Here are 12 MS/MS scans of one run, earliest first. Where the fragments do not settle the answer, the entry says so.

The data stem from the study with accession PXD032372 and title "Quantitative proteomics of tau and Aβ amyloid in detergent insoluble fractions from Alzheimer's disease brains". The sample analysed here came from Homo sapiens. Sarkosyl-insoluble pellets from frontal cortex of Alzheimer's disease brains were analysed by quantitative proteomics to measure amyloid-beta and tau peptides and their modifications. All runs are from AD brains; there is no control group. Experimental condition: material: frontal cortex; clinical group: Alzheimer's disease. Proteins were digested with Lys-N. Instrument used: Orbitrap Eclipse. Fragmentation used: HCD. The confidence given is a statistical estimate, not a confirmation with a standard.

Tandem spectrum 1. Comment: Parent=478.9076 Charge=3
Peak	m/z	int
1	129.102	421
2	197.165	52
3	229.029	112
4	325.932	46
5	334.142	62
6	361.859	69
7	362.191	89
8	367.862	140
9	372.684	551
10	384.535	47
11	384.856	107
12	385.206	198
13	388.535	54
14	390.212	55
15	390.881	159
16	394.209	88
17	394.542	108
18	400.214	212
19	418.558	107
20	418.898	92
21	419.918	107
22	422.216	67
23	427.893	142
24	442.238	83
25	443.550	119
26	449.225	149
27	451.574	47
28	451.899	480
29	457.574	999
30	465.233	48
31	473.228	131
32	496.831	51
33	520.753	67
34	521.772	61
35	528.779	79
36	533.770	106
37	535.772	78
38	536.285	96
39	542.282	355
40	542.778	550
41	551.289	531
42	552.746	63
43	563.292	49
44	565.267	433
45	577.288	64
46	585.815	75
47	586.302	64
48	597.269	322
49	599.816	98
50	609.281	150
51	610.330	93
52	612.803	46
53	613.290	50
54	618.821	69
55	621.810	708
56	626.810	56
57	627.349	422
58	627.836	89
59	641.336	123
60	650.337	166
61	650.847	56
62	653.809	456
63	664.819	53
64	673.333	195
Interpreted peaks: 457.574 is precursor-64^3, 621.810 is y13-64^2, 542.778 is b11-17^2, 551.289 is b11^2, 653.809 is y13^2, 565.267 is y12-64^2, 627.349 is b6, 542.282 is b11-18^2, 597.269 is y12^2, 673.333 is b13^2, 473.228 is precursor-17^3, 599.816 is b12^2, 610.330 is b6-17, 334.142 is y3, 664.819 is b13-17^2
Proposed peptides:
#1 KLGGRDSRSGSPM[Oxidation]A (90%)
Modifications: oxidation on M13
Calculated monoisotopic mass: 1433.7045 Da
Cleavages seen: 6 of 13
Peptide ends: one end was not made by the enzyme

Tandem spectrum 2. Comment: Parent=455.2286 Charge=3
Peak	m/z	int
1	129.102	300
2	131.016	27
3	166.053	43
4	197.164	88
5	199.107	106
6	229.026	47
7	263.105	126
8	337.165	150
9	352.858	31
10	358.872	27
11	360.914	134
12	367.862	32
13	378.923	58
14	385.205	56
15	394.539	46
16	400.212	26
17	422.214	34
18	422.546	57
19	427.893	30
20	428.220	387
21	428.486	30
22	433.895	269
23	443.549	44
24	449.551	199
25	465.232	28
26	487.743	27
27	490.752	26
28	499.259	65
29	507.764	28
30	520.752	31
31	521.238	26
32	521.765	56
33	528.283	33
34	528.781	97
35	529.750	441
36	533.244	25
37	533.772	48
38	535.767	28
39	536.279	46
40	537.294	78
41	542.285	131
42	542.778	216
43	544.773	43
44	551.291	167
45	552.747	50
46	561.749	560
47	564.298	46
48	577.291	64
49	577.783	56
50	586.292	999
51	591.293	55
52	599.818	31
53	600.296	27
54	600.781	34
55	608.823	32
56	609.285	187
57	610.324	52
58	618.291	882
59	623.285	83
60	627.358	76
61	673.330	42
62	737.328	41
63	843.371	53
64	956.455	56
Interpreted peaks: 586.292 is y6-64, 618.291 is y12^2, 561.749 is y11^2, 529.750 is y11-64^2, 433.895 is precursor-64^3, 542.778 is b11-17^2, 449.551 is precursor-17^3, 609.285 is y12-18^2, 551.291 is b11^2, 542.285 is b11-18^2, 263.105 is y2, 199.107 is y2-64, 627.358 is b6, 499.259 is b10-17^2, 610.324 is b6-17, 552.747 is y11-18^2, 166.053 is y1, 673.330 is y7-64, 737.328 is y7, 599.818 is b12^2, 533.244 is y10^2
Proposed peptides:
#1 KLGGRDSRSGSPM[Oxidation] (99%)
Modifications: oxidation on M13
Calculated monoisotopic mass: 1362.6674 Da
Cleavages seen: 6 of 12
Peptide ends: one end was not made by the enzyme

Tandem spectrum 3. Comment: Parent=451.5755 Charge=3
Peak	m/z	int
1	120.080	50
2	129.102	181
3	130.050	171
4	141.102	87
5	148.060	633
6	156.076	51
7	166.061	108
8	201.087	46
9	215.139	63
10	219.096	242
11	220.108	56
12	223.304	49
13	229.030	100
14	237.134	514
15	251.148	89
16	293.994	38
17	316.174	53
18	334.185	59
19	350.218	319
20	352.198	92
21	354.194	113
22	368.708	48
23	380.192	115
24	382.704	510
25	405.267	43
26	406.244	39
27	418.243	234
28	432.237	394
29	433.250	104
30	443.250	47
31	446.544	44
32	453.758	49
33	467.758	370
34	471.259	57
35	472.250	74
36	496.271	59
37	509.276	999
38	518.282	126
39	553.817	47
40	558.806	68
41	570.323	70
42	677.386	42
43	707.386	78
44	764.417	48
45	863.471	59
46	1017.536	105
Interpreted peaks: 509.276 is b10-18^2, 148.060 is y1, 237.134 is internal VH, 382.704 is b7^2, 432.237 is b8^2, 467.758 is b9^2, 219.096 is y2, 130.050 is y1-18, 518.282 is b10^2, 354.194 is b6^2, 1017.536 is b10-18, 707.386 is b6, 570.323 is b5, 558.806 is b11-18^2, 863.471 is b8, 471.259 is b4, 201.087 is y2-18
Proposed peptides:
#1 KE[Carbamidomethyl]GVVHGVATVAE (60%)
#2 KEGVVH[Carbamidomethyl]GVATVAE (5%)

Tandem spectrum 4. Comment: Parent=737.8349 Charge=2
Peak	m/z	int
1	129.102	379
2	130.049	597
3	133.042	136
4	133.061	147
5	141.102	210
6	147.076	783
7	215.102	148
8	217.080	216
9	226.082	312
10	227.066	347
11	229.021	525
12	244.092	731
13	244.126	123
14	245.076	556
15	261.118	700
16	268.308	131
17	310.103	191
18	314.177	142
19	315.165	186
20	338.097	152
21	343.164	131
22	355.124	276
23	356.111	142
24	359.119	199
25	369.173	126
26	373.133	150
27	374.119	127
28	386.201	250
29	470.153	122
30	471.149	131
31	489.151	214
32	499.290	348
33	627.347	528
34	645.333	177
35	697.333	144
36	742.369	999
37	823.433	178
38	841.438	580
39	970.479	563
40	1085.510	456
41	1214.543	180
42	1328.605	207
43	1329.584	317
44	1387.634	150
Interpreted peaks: 742.369 is b6, 147.076 is y1, 244.092 is y2-17, 261.118 is y2, 130.049 is y1-17, 841.438 is b7, 970.479 is b8, 245.076 is internal ED, 627.347 is b5, 1085.510 is b9, 499.290 is b4, 227.066 is internal ED-18, 386.201 is b3, 217.080 is internal ED-28, 1328.605 is b11, 359.119 is internal DEN, 315.165 is b2, 1214.543 is b10, 823.433 is b7-18, 373.133 is y3-17, 215.102 is internal DV, 356.111 is internal EDE-18, 374.119 is internal EDE, 369.173 is b3-17
Proposed peptides:
#1 KE[Carbamidomethyl]ALQDVEDENQ (65%)
#2 [Carbamidomethyl]-KEALQDVEDENQ (5%)

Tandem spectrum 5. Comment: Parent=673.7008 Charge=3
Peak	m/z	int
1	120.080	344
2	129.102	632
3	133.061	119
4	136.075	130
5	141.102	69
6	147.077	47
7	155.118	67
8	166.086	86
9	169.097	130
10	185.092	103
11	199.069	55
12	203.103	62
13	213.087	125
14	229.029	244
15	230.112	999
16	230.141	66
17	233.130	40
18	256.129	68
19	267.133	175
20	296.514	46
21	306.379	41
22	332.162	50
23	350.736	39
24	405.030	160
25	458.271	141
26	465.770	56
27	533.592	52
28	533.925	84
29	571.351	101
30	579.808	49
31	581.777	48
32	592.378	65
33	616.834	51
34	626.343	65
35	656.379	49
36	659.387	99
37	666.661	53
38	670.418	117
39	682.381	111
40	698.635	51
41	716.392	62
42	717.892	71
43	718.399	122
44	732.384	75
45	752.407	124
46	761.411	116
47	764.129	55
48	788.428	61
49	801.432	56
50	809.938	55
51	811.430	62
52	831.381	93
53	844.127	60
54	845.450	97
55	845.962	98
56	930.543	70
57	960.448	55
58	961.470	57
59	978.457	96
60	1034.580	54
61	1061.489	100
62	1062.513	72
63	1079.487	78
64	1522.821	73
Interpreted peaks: 230.112 is y2, 136.075 is imm. Y, 213.087 is y2-17, 752.407 is b14-18^2, 718.399 is b13^2+i, 133.061 is y1, 761.411 is b14^2, 682.381 is b12^2, 845.450 is b16^2, 732.384 is b6-17, 717.892 is b13^2, 256.129 is internal ASP, 801.432 is b15-17^2, 809.938 is b15^2, 1034.580 is b9, 616.834 is b11-18^2
Proposed peptides:
#1 KSIYTRSVVESIASPAVPN via the M+1 peak (90%)
Modifications: none
Calculated monoisotopic mass: 2017.0844 Da
Cleavages seen: 8 of 18

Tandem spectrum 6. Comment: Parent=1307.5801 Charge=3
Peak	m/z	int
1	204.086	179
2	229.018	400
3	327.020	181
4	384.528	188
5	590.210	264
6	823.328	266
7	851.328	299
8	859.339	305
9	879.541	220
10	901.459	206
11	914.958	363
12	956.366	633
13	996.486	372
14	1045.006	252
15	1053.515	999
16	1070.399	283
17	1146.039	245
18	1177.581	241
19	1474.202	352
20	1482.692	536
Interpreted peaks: 1053.515 is b20^2, 956.366 is y8, 1482.692 is b28^2, 996.486 is b19^2, 914.958 is b18^2, 1474.202 is b28-17^2, 1070.399 is y9, 590.210 is internal PFDDD, 1045.006 is b20-17^2
Proposed peptides:
#1 KSATTTPSGSPRTSQQNVYNPSEGSTWNPFDDDNFS via the M+1 peak (60%)

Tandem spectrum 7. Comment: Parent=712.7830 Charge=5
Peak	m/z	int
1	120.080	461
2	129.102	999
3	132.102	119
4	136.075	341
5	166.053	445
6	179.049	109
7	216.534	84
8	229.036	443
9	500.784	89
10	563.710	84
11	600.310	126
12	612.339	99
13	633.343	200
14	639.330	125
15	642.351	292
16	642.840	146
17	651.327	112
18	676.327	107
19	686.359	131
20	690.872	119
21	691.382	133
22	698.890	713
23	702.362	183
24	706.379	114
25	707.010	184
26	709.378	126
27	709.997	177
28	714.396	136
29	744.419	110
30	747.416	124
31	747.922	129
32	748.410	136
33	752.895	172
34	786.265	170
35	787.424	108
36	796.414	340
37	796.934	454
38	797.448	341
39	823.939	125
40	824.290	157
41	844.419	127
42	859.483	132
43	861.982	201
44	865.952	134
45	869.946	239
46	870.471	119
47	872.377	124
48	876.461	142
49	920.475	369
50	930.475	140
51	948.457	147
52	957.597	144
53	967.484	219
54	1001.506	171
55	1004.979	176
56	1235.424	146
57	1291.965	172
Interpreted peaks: 698.890 is b12^2, 120.080 is imm. F, 920.475 is y16^2, 796.414 is y14^2, 642.351 is b11^2, 869.946 is y15^2, 633.343 is b11-18^2, 752.895 is y13^2, 747.922 is b13^2+i, 709.378 is precursor-17^5, 639.330 is y11^2, 747.416 is b13^2, 787.424 is y14-18^2
Proposed peptides:
#1 KLLEGEENRITIPVQTFSNLQIRETSLDTKS (90%)
Modifications: none
Calculated monoisotopic mass: 3558.8893 Da
Cleavages seen: 8 of 30
Peptide ends: one end was not made by the enzyme

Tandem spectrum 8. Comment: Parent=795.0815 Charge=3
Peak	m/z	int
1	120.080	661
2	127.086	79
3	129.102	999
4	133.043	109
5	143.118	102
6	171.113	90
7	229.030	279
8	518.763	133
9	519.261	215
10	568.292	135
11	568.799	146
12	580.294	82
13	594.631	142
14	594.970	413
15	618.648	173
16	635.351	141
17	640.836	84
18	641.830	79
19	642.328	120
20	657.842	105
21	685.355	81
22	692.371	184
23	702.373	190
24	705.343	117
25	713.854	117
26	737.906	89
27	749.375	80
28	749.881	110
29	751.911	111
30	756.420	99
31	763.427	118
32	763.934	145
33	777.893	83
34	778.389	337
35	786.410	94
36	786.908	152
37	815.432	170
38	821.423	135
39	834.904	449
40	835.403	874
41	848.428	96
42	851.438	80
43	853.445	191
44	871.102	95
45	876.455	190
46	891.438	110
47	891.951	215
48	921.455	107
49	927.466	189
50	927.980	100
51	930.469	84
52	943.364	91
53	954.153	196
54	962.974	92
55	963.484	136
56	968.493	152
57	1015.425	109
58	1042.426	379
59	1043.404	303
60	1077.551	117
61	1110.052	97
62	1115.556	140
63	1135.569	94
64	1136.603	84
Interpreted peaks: 835.403 is b17^2+i, 120.080 is imm. F, 834.904 is b17^2, 568.799 is b11^2+i, 568.292 is b11^2, 518.763 is b10^2, 642.328 is b12^2+i, 713.854 is b14^2, 705.343 is b14-17^2, 891.438 is b18^2, 749.881 is b15^2+i, 1135.569 is b11, 777.893 is b16^2, 685.355 is b13^2, 749.375 is b15^2, 851.438 is b7, 641.830 is b12^2
Proposed peptides:
#1 KEQASH[Carbamidomethyl]LGGAVFSGAGNIAAATGLV (25%)
#2 KE[Carbamidomethyl]QASHLGGAVFSGAGNIAAATGLV (10%)

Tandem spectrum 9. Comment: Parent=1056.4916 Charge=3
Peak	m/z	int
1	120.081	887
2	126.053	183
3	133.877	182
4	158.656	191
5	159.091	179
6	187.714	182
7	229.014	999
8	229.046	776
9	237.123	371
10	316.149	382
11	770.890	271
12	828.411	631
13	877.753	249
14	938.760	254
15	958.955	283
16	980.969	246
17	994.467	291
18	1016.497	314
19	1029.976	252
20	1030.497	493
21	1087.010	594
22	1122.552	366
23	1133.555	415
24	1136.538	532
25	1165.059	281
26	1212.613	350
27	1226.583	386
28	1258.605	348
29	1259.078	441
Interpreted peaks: 120.081 is imm. F, 828.411 is b13^2, 1087.010 is b18^2, 1136.538 is b19^2, 237.123 is y2, 994.467 is b16^2, 958.955 is b15^2, 1165.059 is b20^2, 770.890 is b12^2, 1029.976 is b17^2, 159.091 is imm. W
Proposed peptides:
#1 RISPDRVYINYYDM[Oxidation]NAANVGWNNSTFA (90%)
Modifications: oxidation on M14
Calculated monoisotopic mass: 3166.4567 Da
Cleavages seen: 9 of 26
Peptide ends: one end was not made by the enzyme

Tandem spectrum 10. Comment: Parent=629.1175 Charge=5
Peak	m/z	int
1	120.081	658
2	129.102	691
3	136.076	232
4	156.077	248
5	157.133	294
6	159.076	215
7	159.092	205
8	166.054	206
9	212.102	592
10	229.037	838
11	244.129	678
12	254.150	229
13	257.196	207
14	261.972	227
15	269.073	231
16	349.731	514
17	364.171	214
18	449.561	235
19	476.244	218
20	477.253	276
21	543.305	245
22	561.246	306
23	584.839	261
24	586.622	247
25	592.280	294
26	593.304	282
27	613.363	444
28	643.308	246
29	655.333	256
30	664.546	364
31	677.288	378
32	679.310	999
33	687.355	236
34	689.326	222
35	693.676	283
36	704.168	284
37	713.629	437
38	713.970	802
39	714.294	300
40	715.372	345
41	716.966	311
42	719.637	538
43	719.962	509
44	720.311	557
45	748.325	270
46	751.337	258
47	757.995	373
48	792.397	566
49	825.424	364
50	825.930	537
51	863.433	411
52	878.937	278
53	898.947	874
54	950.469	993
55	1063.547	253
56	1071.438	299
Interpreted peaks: 679.310 is y6, 950.469 is y9, 898.947 is b17^2, 129.102 is b2^2, 792.397 is y7, 825.930 is b16^2+i, 613.363 is b6, 863.433 is y8, 825.424 is b16^2, 592.280 is y5, 693.676 is b20^3, 477.253 is y4, 1063.547 is y10, 156.077 is y1, 364.171 is y3, 257.196 is b2
Proposed peptides:
#1 KKVADALTN[Deamidated]AVAHVDDM[Oxidation]PNALSALSDLHAH (75%)

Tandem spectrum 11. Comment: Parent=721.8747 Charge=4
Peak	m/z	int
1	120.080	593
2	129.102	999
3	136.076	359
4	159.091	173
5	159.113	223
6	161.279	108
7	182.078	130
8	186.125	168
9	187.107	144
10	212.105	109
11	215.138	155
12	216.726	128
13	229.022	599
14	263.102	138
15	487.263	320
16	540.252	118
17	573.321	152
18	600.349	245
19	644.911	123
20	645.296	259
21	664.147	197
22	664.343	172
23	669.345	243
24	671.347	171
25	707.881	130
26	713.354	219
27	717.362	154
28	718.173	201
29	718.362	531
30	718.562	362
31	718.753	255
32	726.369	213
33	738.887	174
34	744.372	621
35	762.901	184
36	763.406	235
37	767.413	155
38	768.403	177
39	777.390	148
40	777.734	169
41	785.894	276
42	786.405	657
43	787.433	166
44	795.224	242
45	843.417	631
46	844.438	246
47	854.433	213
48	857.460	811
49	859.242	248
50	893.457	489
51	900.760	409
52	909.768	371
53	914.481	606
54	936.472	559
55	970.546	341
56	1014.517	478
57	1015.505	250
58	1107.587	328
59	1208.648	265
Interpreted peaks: 857.460 is b7, 843.417 is y14^2, 744.372 is b6, 914.481 is b8, 120.080 is imm. F, 936.472 is y16^2, 1014.517 is b18^2, 970.546 is y8, 1107.587 is y9, 487.263 is y4, 1208.648 is y10, 645.296 is b5, 600.349 is y5, 726.369 is b6-18, 768.403 is y6-18, 159.091 is imm. W, 717.362 is precursor-18^4, 777.390 is y13-17^2
Proposed peptides:
#1 KLGC[Carbamidomethyl]E[Carbamidomethyl]VLGVSVDSQFTHLAWINTPR (35%)
#2 [Carbamidomethyl]-KLGC[Carbamidomethyl]EVLGVSVDSQFTHLAWINTPR (30%)
#3 K[Carbamidomethyl]LGC[Carbamidomethyl]EVLGVSVDSQFTHLAWINTPR (15%)

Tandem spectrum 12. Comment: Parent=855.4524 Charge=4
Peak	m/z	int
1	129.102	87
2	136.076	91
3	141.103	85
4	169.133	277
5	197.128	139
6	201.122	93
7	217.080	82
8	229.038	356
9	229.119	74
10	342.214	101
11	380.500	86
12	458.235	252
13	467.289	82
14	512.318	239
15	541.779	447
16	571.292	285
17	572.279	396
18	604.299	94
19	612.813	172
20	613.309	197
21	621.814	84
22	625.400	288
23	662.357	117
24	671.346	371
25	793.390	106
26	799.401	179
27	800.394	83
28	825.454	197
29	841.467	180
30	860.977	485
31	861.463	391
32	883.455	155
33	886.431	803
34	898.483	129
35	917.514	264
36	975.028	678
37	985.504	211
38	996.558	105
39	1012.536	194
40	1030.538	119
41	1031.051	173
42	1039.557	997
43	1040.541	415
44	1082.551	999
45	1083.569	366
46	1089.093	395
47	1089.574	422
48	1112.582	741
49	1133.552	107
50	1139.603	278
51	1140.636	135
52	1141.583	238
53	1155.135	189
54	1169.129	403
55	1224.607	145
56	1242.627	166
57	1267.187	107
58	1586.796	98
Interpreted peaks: 1082.551 is y10, 1039.557 is y19^2, 886.431 is y8, 1112.582 is b21^2, 975.028 is y18^2, 860.977 is y16^2, 541.779 is y10^2, 1169.129 is b22^2, 572.279 is y5, 1089.093 is y20^2, 671.346 is y6, 625.400 is b6, 571.292 is b11^2, 1139.603 is y21^2, 169.133 is internal PV-28, 917.514 is y17^2, 458.235 is y4, 512.318 is b5, 1141.583 is b11, 985.504 is y9, 825.454 is y15^2, 613.309 is b12-17^2, 1012.536 is b10, 841.467 is b8, 799.401 is y7, 1031.051 is y19-17^2, 612.813 is b12-18^2, 1242.627 is b12, 1224.607 is b12-18, 197.128 is internal PV, 898.483 is b9, 1030.538 is y19-18^2, 662.357 is b13-18^2, 1267.187 is b24^2, 793.390 is b15^2, 342.214 is b3, 201.122 is internal IS, 621.814 is b12^2, 217.080 is internal SE, 229.119 is internal VE
Proposed peptides:
#1 K[Carbamidomethyl]GVGIISEGNETVEDIAARLNIPVSQVNPRDA (45%)
#2 [Carbamidomethyl]-KGVGIISEGNETVEDIAARLNIPVSQVNPRDA (5%)